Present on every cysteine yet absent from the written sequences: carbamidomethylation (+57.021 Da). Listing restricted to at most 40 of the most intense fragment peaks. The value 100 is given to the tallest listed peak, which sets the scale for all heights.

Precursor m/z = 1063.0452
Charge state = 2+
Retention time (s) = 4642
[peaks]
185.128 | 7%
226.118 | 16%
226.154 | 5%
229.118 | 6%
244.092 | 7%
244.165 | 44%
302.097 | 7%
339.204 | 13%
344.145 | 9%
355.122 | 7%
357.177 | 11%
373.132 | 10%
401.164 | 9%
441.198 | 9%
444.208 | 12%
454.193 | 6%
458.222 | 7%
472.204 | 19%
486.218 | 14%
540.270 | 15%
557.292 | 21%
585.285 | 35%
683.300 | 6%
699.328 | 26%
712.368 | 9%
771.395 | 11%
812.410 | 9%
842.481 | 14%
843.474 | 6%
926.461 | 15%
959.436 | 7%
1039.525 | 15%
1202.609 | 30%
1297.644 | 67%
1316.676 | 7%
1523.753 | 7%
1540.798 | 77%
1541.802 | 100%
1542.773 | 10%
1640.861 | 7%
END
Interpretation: LAGDEVPQLYLNLGGPEDPK (prob. 99%)
Modifications: none
Calculated mass: 2124.0739 Da
Precursor error: +0.9 ppm
Explained intensity: 72%
Bonds covered: 11 of 19
Protein: Beta-glucosidase cel3A (SMACR_04515, A0A8S8ZR20)
Protein positions: 793-812
Organism: Sordaria macrospora
Neutral mass: 2124.076 Da
Residues whose order the peaks leave open: L1-A2, G3-D4, P7-L9, P16-D18, P19-K20
Peak assignments:
- b15 isotope, 1541.802
- b15, 1540.798
- y2, 244.165
- b6, 585.285
- y11, 1202.609
- y7, 699.328
- a6, 557.292
- int. PQ, 226.118
- y10, 1039.525
- y9, 926.461
- b5, 486.218
- int. PQL, 339.204
- b4, 357.177
- int. AGDE, 373.132
- y8, 812.410
- int. GDEV, 401.164
- int. DEVP, 441.198
- int. DEV, 344.145
- int. GDE, 302.097
- b2, 185.128
- b15-NH3, 1523.753
- int. AGD, 244.092
- a5, 458.222
- int. EV, 229.118
- y2-H2O, 226.154

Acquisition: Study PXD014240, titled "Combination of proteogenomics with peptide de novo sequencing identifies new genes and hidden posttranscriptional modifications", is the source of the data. The sample originates from Sordaria macrospora. Cleaved with trypsin.